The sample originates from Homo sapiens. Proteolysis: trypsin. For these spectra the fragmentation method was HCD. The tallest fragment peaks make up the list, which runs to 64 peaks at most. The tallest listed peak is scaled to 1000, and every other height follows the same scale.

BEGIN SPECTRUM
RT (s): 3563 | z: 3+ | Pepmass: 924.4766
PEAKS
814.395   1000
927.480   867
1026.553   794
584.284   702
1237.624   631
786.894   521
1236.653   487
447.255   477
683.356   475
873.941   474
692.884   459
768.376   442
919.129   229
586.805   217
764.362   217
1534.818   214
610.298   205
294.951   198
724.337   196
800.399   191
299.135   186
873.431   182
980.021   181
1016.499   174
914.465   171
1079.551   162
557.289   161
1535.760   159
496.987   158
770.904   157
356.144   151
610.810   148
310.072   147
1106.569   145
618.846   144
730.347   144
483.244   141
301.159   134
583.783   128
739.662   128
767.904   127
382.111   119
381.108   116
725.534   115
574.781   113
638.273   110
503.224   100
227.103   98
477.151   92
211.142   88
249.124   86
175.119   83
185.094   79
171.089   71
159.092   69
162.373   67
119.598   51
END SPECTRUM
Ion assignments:
814.395	y7
927.480	y8
1026.553	y9
584.284	y5
1237.624	b12
683.356	y6
768.376	b15^2
1534.818	y14
610.298	b12-H2O^2
299.135	int PSN
873.431	b17^2
914.465	b18-NH3^2
1079.551	b10
1535.760	b15
618.846	y11^2
483.244	y4
301.159	b3
583.783	b11^2
767.904	y14^2
574.781	b11-H2O^2
211.142	int PL
175.119	y1
159.092	immonium W
Likeliest peptide: GSRPHSLTGWSAPSNPLVIMVTGNHR
Reliability: 90%
Modifications: none
Monoisotopic mass: 2770.4086 Da
Precursor error: -0.2 ppm
Cleavages seen: 12 of 25
From protein: Killer cell immunoglobulin-like receptor 3DL2 (KIR3DL2, P43630)
Position in protein: 97-122
Protein's organism: Homo sapiens
Measured neutral mass: 2770.408 Da